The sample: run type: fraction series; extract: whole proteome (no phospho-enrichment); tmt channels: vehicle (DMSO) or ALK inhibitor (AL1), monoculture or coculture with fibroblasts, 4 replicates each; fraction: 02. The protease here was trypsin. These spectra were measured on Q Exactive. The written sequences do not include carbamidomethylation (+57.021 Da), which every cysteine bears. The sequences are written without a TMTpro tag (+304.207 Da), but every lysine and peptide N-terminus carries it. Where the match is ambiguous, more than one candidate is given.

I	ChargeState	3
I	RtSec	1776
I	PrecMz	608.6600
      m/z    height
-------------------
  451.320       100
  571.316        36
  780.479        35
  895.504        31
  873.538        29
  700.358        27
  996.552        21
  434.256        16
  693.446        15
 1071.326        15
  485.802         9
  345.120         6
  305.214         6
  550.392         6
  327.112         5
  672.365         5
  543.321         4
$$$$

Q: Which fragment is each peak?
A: 305.214 intact tag; 434.256 b1; 451.320 y1; 543.321 a2; 571.316 b2; 672.365 a3; 693.446 y3; 700.358 b3; 780.479 y4; 895.504 y5; 996.552 y6

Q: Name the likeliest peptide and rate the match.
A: EHEQTDSEIK
Match confidence: 0.99
Alternative assignments: none close

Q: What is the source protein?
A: Thyroid receptor-interacting protein 11 (TRIP11, Q15643), residues 1387 to 1396.